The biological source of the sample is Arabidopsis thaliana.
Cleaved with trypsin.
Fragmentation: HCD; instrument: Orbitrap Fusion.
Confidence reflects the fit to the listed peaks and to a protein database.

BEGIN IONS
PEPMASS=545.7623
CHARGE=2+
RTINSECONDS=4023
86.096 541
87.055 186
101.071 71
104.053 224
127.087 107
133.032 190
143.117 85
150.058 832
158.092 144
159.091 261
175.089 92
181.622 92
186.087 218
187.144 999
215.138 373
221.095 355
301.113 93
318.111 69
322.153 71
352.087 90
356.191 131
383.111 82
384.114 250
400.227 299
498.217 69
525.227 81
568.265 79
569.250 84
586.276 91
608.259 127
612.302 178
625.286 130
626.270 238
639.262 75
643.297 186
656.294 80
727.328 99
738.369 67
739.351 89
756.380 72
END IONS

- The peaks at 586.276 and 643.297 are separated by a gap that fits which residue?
  They sit 57.021 apart, and that matches glycine (G) (residue mass 57.021).

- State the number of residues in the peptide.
  Residues: 11.

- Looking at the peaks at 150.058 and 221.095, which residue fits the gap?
  A gap of 71.037 fits alanine (A), residue mass 71.037.

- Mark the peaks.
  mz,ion
150.058,y_1+ +M
221.095,y_2+ +A
215.138,b_2+ +TL
586.276,b_6+
643.297,b_7+ +G
756.380,b_8+ +L
318.111,y_3-NH3+
498.217,b_5-NH3+
568.265,b_6-H2O+
569.250,b_6-NH3+
625.286,b_7-H2O+
626.270,b_7-NH3+
738.369,b_8-H2O+
739.351,b_8-NH3+
187.144,a_2+
158.092,internal NA-CO
186.087,internal NA
301.113,internal ADN
356.191,internal NAGL
86.096,immonium L/I
87.055,immonium N
104.053,immonium M

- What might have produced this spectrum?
  TLADNAGLNAM
Certainty: 99%

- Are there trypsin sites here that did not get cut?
  No missed sites.

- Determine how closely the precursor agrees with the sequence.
  The theoretical value, m/z 545.7635, yields a relative error of -2.2 ppm.